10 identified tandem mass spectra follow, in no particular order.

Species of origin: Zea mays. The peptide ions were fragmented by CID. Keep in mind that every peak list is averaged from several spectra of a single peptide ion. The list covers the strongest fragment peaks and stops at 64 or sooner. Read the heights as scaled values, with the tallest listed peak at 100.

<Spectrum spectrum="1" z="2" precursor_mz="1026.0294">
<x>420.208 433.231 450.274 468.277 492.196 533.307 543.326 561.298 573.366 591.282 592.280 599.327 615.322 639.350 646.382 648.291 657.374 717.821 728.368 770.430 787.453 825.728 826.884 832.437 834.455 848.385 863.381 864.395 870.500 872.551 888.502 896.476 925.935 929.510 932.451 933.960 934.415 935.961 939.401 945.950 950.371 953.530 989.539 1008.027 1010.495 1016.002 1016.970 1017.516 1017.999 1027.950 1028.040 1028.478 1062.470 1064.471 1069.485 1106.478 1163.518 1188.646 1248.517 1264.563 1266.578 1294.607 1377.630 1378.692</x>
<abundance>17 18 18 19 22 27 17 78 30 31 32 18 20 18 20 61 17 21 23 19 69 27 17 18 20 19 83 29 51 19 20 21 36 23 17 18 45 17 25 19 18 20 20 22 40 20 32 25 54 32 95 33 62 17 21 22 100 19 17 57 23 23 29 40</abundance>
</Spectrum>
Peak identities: y4 420.208, y6 591.282, y7 648.291, y9 863.381, y10 934.415, y11 1062.470, y12 1163.518, y13 1264.563, y14 1377.630, y18(2+) 933.960, b4 433.231, b5 561.298, b7 787.453, b8 888.502, b9 989.539, b11 1188.646, b7-17 770.430, b8-18 870.500, p-17(2+) 1017.516, y9 M+1 864.395
Putative IDs: {"AIFTQLLTTQASQGGNASSR": "99%"}
Mods: none
Share of listed intensity explained: 43%
Bond coverage: 12 of 19

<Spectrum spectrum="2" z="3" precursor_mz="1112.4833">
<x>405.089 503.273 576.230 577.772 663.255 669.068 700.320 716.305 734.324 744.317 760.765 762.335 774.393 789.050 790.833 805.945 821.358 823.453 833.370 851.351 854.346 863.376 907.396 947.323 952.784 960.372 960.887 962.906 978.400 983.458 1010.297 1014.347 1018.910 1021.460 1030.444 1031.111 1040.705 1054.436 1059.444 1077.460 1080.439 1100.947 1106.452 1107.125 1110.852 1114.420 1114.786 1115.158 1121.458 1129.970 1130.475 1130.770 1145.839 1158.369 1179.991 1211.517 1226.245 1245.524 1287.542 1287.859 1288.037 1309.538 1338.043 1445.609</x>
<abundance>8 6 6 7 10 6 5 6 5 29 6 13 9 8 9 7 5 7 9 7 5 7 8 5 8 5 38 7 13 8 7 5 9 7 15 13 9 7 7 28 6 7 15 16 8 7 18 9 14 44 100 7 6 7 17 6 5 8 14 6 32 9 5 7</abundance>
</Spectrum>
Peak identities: y6 700.320, y15(2+) 854.346, y17(2+) 960.372, y20(2+) 1129.970, y23(2+) 1287.542, y28(3+) 1030.444, b5 576.230, b6 663.255, b7 762.335, b9 978.400, b10 1077.460, y20-17(2+) 1121.458, b7-18 744.317, b10-18 1059.444, b23-17(2+) 1245.524, b24-18(2+) 1309.538, b25-18(2+) 1338.043, a7 734.324, p-18(3+) 1106.452, y20(2+) M+1 1130.475, y23(2+) M+1 1288.037
Putative IDs: {"DMSLESVSEVPQNPDQEPDHNASEGNQEPR": "90%"}
Mods: none
Share of listed intensity explained: 51%
Bond coverage: 9 of 29

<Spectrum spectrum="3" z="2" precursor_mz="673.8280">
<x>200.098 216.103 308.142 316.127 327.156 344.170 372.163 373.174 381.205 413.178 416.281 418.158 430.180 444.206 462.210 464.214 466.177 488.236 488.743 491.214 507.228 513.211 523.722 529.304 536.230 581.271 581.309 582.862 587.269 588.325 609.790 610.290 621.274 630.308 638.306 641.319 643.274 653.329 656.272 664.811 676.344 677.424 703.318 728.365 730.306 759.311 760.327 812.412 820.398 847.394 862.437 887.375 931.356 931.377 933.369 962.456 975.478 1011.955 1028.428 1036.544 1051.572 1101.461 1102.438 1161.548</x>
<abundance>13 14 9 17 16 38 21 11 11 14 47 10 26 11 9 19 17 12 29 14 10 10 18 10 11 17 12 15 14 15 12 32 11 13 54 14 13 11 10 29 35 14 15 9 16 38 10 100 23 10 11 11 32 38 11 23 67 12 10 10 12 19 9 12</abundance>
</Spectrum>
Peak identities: y4 416.281, y6 588.325, y8 812.412, y9 975.478, y9(2+) 488.236, y10 1161.548, y10(2+) 581.271, y11(2+) 609.790, y12(2+) 638.306, b4 372.163, b7 759.311, b9 931.356, b9(2+) 466.177, b11 1101.461, a4 344.170, p-18(2+) 664.811, b7 M+1 760.327
Putative IDs: {"AGGWYHSGDLGVK": "99%"}
Mods: none
Share of listed intensity explained: 44%
Bond coverage: 8 of 12

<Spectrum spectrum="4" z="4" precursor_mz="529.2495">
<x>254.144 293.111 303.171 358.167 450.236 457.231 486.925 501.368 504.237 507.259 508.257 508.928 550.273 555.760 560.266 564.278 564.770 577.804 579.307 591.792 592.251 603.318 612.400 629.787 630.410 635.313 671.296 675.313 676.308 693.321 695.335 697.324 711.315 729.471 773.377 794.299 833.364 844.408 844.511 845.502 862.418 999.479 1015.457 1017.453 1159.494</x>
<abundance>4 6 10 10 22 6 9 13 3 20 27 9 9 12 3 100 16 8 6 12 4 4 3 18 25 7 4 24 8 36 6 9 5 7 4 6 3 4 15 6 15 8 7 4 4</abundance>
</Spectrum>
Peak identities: y2 303.171, y3 450.236, y4 507.259, y5 564.278, y6 693.321, b3 358.167, b4 457.231, b7 862.418, b8 999.479, b10(2+) 629.787, b11(2+) 711.315, y6-18 675.313, y6-17 676.308, b7-18 844.408, b9-17(2+) 555.760, int. YE 293.111
Putative IDs: {"DKNVYEIHQMYEGGFQR": "99%"}
Mods: none
Share of listed intensity explained: 56%
Bond coverage: 10 of 16

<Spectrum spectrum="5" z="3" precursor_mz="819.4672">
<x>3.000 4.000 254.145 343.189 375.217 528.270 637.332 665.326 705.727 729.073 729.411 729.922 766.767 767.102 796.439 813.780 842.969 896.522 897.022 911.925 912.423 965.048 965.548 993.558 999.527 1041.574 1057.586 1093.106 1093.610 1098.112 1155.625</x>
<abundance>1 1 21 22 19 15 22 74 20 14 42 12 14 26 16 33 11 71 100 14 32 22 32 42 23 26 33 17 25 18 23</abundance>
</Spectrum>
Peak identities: y3 375.217, y9 999.527, y10 1155.625, y16(2+) 896.522, y17(2+) 965.048, y18(2+) 993.558, y19(2+) 1057.586, y20(2+) 1093.106, y20(3+) 729.073, y21(3+) 766.767, b4 343.189, b6 528.270, b7 665.326, b20(2+) 1041.574, b21(2+) 1098.112, b3-18 254.145, a7 637.332, p-17(3+) 813.780, y21(3+) M+1 767.102, y16(2+) M+1 897.022, y17(2+) M+1 965.548, y20(2+) M+1 1093.610
Putative IDs: {"ASLAQGHPTLVLLRPEIGLDIDK": "90%"}
Mods: none
Share of listed intensity explained: 82%
Bond coverage: 10 of 22

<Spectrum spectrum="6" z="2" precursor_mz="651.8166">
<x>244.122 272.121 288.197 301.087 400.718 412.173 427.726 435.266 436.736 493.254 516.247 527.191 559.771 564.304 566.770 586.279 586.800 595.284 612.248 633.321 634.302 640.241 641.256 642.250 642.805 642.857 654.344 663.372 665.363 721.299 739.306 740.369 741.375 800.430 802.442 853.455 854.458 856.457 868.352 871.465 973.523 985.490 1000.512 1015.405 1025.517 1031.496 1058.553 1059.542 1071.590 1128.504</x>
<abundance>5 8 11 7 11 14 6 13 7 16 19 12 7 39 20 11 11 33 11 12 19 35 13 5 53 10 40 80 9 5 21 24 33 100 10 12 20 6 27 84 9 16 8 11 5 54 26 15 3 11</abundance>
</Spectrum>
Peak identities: y2 288.197, y3 435.266, y4 564.304, y5 663.372, y6 800.430, y6(2+) 400.718, y7 871.465, y8 1031.496, y8(2+) 516.247, y9(2+) 566.770, y10(2+) 595.284, b3 272.121, b6 640.241, b7 739.306, b8 868.352, b9 1015.405, b10 1128.504, y7-18 853.455, y7-17(2+) 427.726, y10-18(2+) 586.279, b7-18 721.299, a3 244.122, a6 612.248, p-18(2+) 642.805
Putative IDs: {"(ac)-AGTC(cam)AHVEFLR": "99%"}
Mods: acetylation on the N-terminus and carbamidomethylation on C4
Share of listed intensity explained: 66%
Bond coverage: 10 of 10

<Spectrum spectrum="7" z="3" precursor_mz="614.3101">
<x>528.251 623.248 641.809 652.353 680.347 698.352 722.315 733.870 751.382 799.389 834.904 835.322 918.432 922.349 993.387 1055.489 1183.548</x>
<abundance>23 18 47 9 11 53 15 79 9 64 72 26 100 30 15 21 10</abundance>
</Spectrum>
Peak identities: y5 623.248, y6 722.315, y8 918.432, y9 1055.489, y9(2+) 528.251, y10 1183.548, y11(2+) 641.809, y12(2+) 698.352, y13(2+) 733.870, y14(2+) 799.389, y15(2+) 834.904
Putative IDs: {"ATAMALVQHPVVNSSC(cam)R": "99%"}
Mods: carbamidomethylation on C16
Share of listed intensity explained: 83%
Bond coverage: 10 of 16

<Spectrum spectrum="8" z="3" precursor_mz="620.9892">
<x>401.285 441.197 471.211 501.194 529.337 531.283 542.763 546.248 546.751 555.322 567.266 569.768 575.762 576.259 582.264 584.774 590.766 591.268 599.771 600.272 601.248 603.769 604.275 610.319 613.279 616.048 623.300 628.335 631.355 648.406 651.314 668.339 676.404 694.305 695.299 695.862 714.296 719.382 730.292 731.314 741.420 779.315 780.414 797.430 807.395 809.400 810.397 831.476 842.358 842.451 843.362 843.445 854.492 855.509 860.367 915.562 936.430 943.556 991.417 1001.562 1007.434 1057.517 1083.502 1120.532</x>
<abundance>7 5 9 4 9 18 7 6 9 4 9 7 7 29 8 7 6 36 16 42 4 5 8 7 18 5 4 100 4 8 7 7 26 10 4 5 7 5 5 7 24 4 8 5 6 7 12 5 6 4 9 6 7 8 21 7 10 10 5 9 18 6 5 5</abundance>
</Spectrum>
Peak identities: y4 531.283, y5 628.335, y6 741.420, y7 854.492, y8 1001.562, y11(2+) 695.862, b5 471.211, b7 731.314, b8 860.367, b9 1007.434, b10 1120.532, y5-18 610.319, b7-17 714.296, b8-18 842.358, y7 M+1 855.509
Putative IDs: {"AGNVEPYEFILPPTWK": "90%"}
Mods: none
Share of listed intensity explained: 36%
Bond coverage: 7 of 15

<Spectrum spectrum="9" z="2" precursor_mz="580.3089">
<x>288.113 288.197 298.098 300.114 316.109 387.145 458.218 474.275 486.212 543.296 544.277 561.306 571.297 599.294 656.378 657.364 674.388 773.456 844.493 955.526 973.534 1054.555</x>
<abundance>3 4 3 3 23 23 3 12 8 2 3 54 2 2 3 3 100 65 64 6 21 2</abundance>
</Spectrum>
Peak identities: y2 288.197, y3 474.275, y4 561.306, y5 674.388, y6 773.456, y7 844.493, y8 973.534, b3 316.109, b4 387.145, b5 486.212, b6 599.294, y4-18 543.296, y4-17 544.277, y5-18 656.378, y5-17 657.364, y8-18 955.526, b3-18 298.098, a3 288.113, a5 458.218, p-18(2+) 571.297
Putative IDs: {"DAEAVLSWLR": "99%"}
Mods: none
Share of listed intensity explained: 99%
Bond coverage: 7 of 9

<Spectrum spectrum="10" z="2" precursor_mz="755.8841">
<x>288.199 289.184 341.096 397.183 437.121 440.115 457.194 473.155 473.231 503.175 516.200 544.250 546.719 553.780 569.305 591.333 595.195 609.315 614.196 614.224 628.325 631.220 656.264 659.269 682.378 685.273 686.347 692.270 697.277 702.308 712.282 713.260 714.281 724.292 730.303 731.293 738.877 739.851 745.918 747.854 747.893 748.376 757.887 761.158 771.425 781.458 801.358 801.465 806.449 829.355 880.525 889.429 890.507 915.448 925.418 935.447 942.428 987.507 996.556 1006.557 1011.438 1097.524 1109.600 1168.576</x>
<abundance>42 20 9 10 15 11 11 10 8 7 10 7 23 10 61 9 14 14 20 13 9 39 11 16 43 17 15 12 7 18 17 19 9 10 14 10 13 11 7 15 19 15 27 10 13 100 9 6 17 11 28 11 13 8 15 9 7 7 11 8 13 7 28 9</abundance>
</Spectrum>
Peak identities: y2 288.199, y5 569.305, y6 682.378, y7 781.458, y8 880.525, y10 1109.600, b5 516.200, b6 631.220, b7 730.303, b8 829.355, b9 942.428, b6-17 614.196, b7-18 712.282, b7-17 713.260, b9-17 925.418, a8 801.358, int. QNDV 457.194, int. DQND 473.155
Putative IDs: {"ASDQNDVVIGSHIR": "99%"}
Mods: none
Share of listed intensity explained: 47%
Bond coverage: 7 of 13